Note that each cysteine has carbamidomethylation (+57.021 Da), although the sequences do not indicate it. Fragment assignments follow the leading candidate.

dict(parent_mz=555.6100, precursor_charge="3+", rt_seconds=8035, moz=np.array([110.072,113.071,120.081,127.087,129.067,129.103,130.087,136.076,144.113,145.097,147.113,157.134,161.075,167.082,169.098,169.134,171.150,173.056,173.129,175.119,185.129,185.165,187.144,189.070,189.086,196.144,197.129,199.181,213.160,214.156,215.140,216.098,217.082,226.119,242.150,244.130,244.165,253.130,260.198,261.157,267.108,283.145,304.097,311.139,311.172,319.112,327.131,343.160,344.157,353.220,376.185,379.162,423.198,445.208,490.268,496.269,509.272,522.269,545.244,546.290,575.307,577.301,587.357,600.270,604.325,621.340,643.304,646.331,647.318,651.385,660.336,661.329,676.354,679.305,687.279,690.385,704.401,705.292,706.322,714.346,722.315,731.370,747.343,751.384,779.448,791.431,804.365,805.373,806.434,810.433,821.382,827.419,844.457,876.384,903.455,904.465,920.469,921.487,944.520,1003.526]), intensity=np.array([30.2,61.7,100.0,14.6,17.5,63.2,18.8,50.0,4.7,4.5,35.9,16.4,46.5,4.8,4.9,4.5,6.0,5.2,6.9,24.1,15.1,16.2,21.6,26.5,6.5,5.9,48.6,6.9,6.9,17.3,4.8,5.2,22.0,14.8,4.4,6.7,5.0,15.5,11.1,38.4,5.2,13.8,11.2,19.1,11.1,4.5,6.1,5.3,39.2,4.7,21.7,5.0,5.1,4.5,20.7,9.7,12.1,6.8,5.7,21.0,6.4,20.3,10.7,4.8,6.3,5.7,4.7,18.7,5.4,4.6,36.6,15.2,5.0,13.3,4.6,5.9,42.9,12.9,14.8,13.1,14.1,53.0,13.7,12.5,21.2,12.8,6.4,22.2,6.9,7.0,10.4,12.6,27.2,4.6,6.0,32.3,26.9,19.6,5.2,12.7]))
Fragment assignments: 147.113 y(1) +K, 261.157 y(2) +N, 376.185 y(3) +D, 546.290 y(5) +GL, 660.336 y(6) +N, 731.370 y(7) +A, 844.457 y(8) +L, 344.157 b(3) +(carb)-DGK, 722.315 b(6) +YSQ, 821.382 b(7) +V, 129.103 y(1)-H2O, 130.087 y(1)-NH3, 244.130 y(2)-NH3, 643.304 y(6)-NH3, 714.346 y(7)-NH3, 827.419 y(8)-NH3, 327.131 b(3)-NH3, 705.292 b(6)-NH3, 343.160 int. LDN, 379.162 int. YSQ, 136.076 Y immonium
Top candidate: (carb)-DGKYSQVLANGLDNK, strong, 90%
Mods: carbamylation on the N-terminus
Calculated mass: 1663.8166 Da
Precursor mass error: -5.0 ppm
Explained intensity: 30%
Cleavages seen: 9 of 14
Taxon: Homo sapiens
Order taken from the database: D1-K3, Y4-Q6, G11-L12

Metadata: This sample is of Homo sapiens origin. Sample details: strain: HEK293T; material: cells; method: Q Exactive, data-dependent MS/MS. Proteolysis was carried out with trypsin. Dissociation method: HCD.